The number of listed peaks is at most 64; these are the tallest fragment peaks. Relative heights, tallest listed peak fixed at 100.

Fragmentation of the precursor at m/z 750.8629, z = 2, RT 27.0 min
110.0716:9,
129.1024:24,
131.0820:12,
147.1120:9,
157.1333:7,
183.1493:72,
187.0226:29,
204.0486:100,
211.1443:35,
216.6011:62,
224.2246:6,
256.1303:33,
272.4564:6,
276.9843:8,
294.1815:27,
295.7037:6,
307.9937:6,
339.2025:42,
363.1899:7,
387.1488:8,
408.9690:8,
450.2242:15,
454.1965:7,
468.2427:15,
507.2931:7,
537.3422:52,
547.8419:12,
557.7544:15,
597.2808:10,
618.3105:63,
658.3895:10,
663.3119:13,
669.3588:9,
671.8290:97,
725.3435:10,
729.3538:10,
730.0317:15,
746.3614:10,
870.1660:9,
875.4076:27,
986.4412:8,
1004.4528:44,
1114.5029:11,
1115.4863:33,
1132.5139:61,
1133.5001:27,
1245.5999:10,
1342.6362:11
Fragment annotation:
  671.8290 y12++
  183.1493 internal PI-CO
  618.3105 y6
  1132.5139 y10
  1004.4528 y9
  339.2025 internal PIQ
  211.1443 internal PI
  1115.4863 y10-NH3
  256.1303 b3
  875.4076 y8
  129.1024 y1-H2O
  557.7544 y10-H2O++
  468.2427 internal PIQE
  450.2242 y4
  663.3119 y12-NH3++
  131.0820 a2
  1114.5029 y10-H2O
  1342.6362 y12
  725.3435 internal PIQEEQ
  1245.5999 y11
  729.3538 y7-NH3
  746.3614 y7
  147.1120 y1
  387.1488 internal QEE
  986.4412 y9-H2O
  363.1899 y3
Sequence: SAPIQEEQPASSEK (almost certain)
Elemental formula: C62H101N17O26 | Mass error: +0.6 ppm | Organism: Mus musculus | Observed mass: 1499.711 Da | Order not shown by the fragments: S1-A2, P9-A10, S12-E13

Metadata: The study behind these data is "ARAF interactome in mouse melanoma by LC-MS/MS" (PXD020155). The sample originates from Mus musculus. Recorded for this sample: strain: NRAS-mutated mouse melanoma cells; material: cultured melanoma cells; medium: HAM F-12 with 10% fetal bovine serum; extract: anti-ARAF immunoprecipitation, on-bead tryptic digest. The protease here was trypsin. Recorded with HCD fragmentation (instrument: Q Exactive HF-X).